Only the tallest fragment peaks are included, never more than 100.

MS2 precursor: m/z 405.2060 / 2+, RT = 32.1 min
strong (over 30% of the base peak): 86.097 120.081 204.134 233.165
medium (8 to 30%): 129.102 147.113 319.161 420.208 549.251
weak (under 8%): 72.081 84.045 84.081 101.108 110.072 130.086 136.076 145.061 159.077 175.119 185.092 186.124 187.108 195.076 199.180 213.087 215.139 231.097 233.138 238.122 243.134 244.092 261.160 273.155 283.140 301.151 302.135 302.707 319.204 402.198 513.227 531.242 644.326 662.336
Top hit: FLETN[+0.9840]GK
Confidence: almost certain
Formula: C36H56N8O13
Calculated mass: 808.3967 Da
Mass error: +0.9 ppm
Cleavages seen: 6 of 6
Neutral mass: 808.397 Da
Stretches of unproven order: none
Peak labels: [(147.11, "y1"), (204.13, "y2"), (319.16, "y3"), (420.21, "y4"), (549.25, "y5"), (662.34, "y6"), (261.16, "b2"), (129.10, "y1-H2O"), (130.09, "y1-NH3"), (186.12, "y2-H2O"), (187.11, "y2-NH3"), (301.15, "y3-H2O"), (302.14, "y3-NH3"), (402.20, "y4-H2O"), (531.24, "y5-H2O"), (644.33, "y6-H2O"), (233.17, "a2"), (213.09, "int ET-H2O"), (215.14, "int LE-CO"), (231.10, "int ET"), (243.13, "int LE"), (84.05, "imm(E-H2O)"), (84.08, "imm(K-NH3)"), (86.10, "imm(L/I)"), (101.11, "imm(K)"), (120.08, "imm(F)")]

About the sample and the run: Organisms in this study: Caenorhabditis elegans and Homo sapiens. Proteins were digested with trypsin. Tandem mass spectra were obtained on Q Exactive HF by means of HCD fragmentation.